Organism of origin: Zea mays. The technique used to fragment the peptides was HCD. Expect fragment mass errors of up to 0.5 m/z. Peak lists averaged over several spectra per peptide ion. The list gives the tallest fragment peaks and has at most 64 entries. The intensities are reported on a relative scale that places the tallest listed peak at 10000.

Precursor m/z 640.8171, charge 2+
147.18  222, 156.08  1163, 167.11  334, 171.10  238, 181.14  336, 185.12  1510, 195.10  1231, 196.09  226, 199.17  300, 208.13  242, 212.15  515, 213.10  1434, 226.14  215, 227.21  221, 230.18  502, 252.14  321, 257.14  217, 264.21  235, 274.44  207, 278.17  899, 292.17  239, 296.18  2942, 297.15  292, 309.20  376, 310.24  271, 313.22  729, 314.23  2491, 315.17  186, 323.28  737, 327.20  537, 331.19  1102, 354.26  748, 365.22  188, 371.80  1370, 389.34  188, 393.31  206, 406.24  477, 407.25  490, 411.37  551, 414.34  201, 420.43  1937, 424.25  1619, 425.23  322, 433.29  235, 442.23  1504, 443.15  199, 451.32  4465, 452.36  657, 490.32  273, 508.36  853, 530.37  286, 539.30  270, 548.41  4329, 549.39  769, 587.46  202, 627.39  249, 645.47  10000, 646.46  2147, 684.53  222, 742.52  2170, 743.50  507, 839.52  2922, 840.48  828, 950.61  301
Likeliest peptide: DPTQPPPPPPTH
Match confidence: 99%
Other candidates: none found
Calculated monoisotopic mass: 1279.6197 Da
Explained intensity: 80%
Order not shown by the fragments: D1-P2
Marked peaks:
156.08 y1
185.12 a2
195.10 b2-H2O
213.10 b2
257.14 y2
296.18 b3-H2O
314.23 b3
323.28 y6 2+
354.26 y3
371.80 y7 2+
414.34 a4
420.43 y8 2+
424.25 b4-H2O
433.29 y4-H2O
442.23 b4
443.15 b4 iso1
451.32 y4
452.36 y4 iso1
530.37 y5-H2O
539.30 b5
548.41 y5
549.39 y5 iso1
627.39 y6-H2O
645.47 y6
646.46 y6 iso1
742.52 y7
743.50 y7 iso1
839.52 y8
840.48 y8 iso1
950.61 y9-NH3